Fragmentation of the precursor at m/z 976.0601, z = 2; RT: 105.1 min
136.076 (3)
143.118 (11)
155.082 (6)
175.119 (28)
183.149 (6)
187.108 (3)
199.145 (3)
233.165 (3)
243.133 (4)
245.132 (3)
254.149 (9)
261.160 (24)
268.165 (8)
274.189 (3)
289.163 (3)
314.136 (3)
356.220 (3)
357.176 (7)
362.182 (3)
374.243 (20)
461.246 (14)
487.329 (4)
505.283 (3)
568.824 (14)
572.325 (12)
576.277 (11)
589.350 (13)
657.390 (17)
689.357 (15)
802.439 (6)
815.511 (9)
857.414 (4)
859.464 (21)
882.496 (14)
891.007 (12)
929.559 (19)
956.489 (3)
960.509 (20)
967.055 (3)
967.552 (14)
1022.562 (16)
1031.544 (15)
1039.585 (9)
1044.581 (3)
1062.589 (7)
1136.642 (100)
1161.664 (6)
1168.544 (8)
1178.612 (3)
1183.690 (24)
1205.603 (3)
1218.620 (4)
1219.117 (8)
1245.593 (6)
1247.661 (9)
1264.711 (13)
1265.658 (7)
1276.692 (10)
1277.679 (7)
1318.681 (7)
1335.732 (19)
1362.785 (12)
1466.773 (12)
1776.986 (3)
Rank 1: GIPGLAELRDNLLPLGFR, probable, 90%
Calculated monoisotopic mass: 1950.1051 Da; Explained intensity: 29%; Backbone bonds with an ion: 8 of 17; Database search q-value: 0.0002; From protein: Non-haem dioxygenase N-terminal domain-containing protein (MXAN_7307, Q1CW03); Protein positions: 142-159; Species: Myxococcus xanthus
Explained peaks: [(175.119, "y1"), (589.350, "y5"), (815.511, "y7"), (929.559, "y8"), (1044.581, "y9"), (657.390, "y11(2+)"), (891.007, "y16(2+)"), (268.165, "b3"), (1022.562, "b10"), (1362.785, "b13"), (1776.986, "b17"), (362.182, "y3-NH3"), (572.325, "y5-NH3"), (882.496, "y16-NH3(2+)"), (143.118, "a2"), (967.055, "precursor-H2O(2+)"), (967.552, "precursor-NH3(2+)")]

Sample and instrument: The sample originates from Myxococcus xanthus DK 1622. Recorded for this sample: strain: DK1622 derivative. Enzyme used for proteolysis: trypsin. The mass spectrometer used for acquisition was Q Exactive.